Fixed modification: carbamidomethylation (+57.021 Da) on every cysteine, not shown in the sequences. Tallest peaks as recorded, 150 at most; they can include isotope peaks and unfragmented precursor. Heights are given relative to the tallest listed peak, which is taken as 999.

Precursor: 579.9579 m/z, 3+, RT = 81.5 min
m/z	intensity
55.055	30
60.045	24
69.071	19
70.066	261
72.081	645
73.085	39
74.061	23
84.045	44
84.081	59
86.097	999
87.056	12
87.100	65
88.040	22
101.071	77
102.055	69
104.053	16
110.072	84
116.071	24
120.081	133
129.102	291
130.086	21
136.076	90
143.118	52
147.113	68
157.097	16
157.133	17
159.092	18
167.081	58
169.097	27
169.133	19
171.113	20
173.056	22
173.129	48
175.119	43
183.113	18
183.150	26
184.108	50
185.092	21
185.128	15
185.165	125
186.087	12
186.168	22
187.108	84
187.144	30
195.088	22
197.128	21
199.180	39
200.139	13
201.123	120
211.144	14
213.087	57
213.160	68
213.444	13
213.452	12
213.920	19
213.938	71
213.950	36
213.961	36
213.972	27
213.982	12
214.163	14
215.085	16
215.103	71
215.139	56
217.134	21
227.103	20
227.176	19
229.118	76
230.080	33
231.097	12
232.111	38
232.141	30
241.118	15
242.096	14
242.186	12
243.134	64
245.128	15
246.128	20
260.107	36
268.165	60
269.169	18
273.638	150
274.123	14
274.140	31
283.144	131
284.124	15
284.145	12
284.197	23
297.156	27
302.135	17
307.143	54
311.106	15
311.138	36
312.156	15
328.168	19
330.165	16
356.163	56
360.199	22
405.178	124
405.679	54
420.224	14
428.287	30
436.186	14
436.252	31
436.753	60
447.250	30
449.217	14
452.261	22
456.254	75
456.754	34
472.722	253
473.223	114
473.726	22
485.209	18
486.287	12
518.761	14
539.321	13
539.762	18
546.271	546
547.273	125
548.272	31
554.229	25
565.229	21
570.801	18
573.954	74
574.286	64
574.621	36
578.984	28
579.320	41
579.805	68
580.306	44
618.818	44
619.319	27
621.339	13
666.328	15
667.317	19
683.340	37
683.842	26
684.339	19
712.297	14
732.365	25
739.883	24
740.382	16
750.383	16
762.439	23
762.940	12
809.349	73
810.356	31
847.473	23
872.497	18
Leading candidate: QMLESIKVPFEECK (99%)
Modified residues: only the fixed ones | Formula: C76H124N18O24S2 | Precursor mass error: +2.4 ppm | Matched intensity: 52% | Cleavages seen: 10 of 13 | Protein: Phosphoserine phosphatase (CNAG_07740, J9VQI2) | Residues: 72-85 | Measured neutral mass: 1736.852 Da | Order taken from the database: Q1-M2, S5-I6, K7-V8
Explained peaks: 60.045 imm(S), 70.066 imm(P), 72.081 imm(V), 73.085 imm(V) iso1, 74.061 y1(2+), 84.045 imm(E-H2O), 84.081 imm(K-NH3), 86.097 imm(L/I), 87.100 imm(L/I) iso1, 101.071 a1, 102.055 imm(E), 104.053 imm(M), 120.081 imm(F), 129.102 y1-H2O, 130.086 y1-NH3, 147.113 y1, 169.133 VP-CO internal, 173.129 SI-CO internal, 183.113 SI-H2O internal, 197.128 VP internal, 201.123 SI internal, 215.139 LE-CO internal, 217.134 PF-CO internal, 232.111 a2, 242.096 b2-H2O, 242.186 IK internal, 243.134 LE internal, 245.128 PF internal, 260.107 b2, 307.143 y2, 312.156 LES-H2O internal, 330.165 LES internal, 356.163 b3-NH3, 405.178 y6(2+), 405.679 y6(2+) iso1, 428.287 SIKV internal, 436.186 y3, 456.254 b8-H2O(2+), 456.754 b8-H2O(2+) iso1, 485.209 b4-NH3, 518.761 y8(2+), 565.229 y4, 573.954 precursor-H2O(3+), 574.286 precursor-H2O(3+) iso1, 574.621 precursor-H2O(3+) iso2, 618.818 y10(2+), 619.319 y10(2+) iso1, 683.340 y11(2+), 683.842 y11(2+) iso1, 684.339 y11(2+) iso2, 712.297 y5, 739.883 y12(2+), 740.382 y12(2+) iso1, 809.349 y6, 810.356 y6 iso1

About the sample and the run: Source species: Cryptococcus neoformans VNI. Proteins were cut into peptides with trypsin. The instrument was Q Exactive HF.